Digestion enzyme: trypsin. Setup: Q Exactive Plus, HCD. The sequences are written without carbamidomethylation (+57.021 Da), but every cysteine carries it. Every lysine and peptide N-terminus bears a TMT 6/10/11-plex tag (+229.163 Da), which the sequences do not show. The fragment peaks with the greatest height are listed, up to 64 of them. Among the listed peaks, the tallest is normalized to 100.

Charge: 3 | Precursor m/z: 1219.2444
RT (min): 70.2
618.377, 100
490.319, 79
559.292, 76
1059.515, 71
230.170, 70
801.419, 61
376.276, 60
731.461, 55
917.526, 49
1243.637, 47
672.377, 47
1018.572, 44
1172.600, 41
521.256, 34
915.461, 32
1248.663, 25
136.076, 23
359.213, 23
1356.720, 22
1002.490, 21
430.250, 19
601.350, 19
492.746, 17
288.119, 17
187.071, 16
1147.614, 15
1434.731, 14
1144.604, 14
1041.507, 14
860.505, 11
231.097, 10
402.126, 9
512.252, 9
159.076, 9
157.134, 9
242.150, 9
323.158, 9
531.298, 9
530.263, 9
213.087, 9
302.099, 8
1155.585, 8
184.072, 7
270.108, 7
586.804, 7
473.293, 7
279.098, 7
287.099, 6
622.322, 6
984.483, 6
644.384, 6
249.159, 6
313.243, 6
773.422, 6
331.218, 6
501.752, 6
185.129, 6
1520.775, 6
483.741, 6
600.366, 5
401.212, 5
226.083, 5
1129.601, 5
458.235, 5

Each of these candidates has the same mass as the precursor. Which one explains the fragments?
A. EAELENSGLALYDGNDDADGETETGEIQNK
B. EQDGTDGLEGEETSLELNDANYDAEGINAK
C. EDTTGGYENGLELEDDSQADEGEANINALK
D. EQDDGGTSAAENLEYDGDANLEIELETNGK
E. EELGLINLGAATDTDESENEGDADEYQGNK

A

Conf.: 0.99
Fragment matches:
618.377,y3
490.319,y2
559.292,b3
1059.515,b8
230.170,tag ion
801.419,b5
376.276,y1
731.461,y4
917.526,y6
1243.637,b10
672.377,b4
1018.572,y7
1172.600,b9
915.461,b6
1248.663,y9
136.076,immonium Y
359.213,b1
1356.720,b11
1002.490,b7
430.250,b2
601.350,y3-NH3
288.119,int. GET
187.071,int. DA
1147.614,y8
1434.731,y11
1144.604,a9
1041.507,b8-H2O
860.505,y5
231.097,int. ET
402.126,int. DGND
159.076,int. TG
157.134,int. LA-CO
242.150,int. IQ
531.298,a3
213.087,int. ET-H2O
302.099,int. DDA
270.108,int. GET-H2O
473.293,y2-NH3
279.098,int. YD
287.099,int. DGN
984.483,b7-H2O
644.384,a4
773.422,a5
331.218,a1
185.129,int. LA
600.366,y3-H2O
1129.601,y8-H2O